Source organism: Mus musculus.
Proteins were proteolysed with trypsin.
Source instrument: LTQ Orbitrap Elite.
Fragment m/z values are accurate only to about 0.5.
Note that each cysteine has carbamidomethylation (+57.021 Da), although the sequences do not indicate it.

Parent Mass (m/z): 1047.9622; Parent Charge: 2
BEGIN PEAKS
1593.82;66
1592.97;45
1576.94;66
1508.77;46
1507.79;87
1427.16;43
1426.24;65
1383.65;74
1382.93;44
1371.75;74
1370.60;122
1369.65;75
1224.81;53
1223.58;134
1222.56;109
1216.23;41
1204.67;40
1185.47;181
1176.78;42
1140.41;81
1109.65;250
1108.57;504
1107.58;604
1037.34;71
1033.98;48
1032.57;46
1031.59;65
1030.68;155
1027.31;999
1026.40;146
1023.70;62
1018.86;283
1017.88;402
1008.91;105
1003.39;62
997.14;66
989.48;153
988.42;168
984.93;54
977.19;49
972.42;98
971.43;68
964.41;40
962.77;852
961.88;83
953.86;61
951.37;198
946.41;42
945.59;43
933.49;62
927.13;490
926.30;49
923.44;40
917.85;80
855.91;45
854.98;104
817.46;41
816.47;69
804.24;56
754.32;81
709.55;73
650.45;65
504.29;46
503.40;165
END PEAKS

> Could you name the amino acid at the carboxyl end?
That is arginine (R).

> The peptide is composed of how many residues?
17 amino acid residues.

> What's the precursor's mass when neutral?
Multiplying (m/z − 1.00728) by 2 gives a neutral mass of 2093.910 Da.

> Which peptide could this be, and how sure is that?
[+43.0058]-EAPFTHFDPSCLFPACR 85%

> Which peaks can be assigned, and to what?
503.40,y4+
504.29,y4+ 13C
650.45,y5+
754.32,y12++
923.44,y7+
961.88,y16++
988.42,b8+
1107.58,y9+
1108.57,y9+ 13C
1204.67,y10-H2O+
1222.56,y10+
1369.65,y11+

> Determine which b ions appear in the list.
b8.

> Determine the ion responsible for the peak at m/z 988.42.
What appears at m/z 988.42 is b8+, namely the first 8 residues (EAPFTHFD), charge 1+.

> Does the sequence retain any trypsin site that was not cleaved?
None were missed.

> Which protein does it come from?
Carbonic anhydrase 3 (Ca3, P16015), residues 172 to 188.